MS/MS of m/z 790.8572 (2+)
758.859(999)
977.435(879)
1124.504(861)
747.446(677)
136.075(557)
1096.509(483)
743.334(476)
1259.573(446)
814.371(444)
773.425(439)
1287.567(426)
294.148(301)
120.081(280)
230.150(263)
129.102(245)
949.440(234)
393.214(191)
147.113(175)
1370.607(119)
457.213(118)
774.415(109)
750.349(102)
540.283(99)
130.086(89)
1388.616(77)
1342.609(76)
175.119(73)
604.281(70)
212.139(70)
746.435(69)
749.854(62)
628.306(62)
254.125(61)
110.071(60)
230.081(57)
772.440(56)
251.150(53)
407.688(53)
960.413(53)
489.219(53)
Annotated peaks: y_1 +K at 147.113, y_2 +M[Oxidation] at 294.148, y_3 +Y at 457.213, y_4 +F at 604.281, b_5 at 628.306, b_6 +D at 743.334, b_7 +A at 814.371, b_7++ at 407.688, b_8 +Y at 977.435, b_8++ at 489.219, b_9 +F at 1124.504, b_10 +Y at 1287.567, y_1-H2O at 129.102, y_1-NH3 at 130.086, y_2-CH4SO at 230.150, y_3-CH4SO at 393.214, y_4-CH4SO at 540.283, b_2-NH3 at 254.125, b_8-NH3 at 960.413, b_11-CH4SO at 1370.607, a_8 at 949.440, a_9 at 1096.509, a_10 at 1259.573, p-CH4SO++ at 758.859, imm F at 120.081, imm Y at 136.075
Matches:
- NRDLEDAYFYM[Oxidation]K (confident, 99%)
Molecular formula: C70H101N17O23S
Calculated monoisotopic mass: 1579.6977 Da
Precursor mass error: +1.4 ppm
Explained intensity: 80%
Backbone bonds with an ion: 7 of 11

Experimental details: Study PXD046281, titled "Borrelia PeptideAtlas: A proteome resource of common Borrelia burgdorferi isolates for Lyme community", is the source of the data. organism=Borreliella burgdorferi. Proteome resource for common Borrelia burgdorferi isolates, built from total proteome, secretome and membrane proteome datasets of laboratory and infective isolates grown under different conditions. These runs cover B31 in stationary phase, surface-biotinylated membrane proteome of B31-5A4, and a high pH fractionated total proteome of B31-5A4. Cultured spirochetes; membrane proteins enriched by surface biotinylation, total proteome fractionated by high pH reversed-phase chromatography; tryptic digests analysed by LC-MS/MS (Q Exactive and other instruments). The sample: run type: fraction series; strain: B31-5A4; extract: total proteome, high pH reversed-phase fractionation; fraction: fraction 13.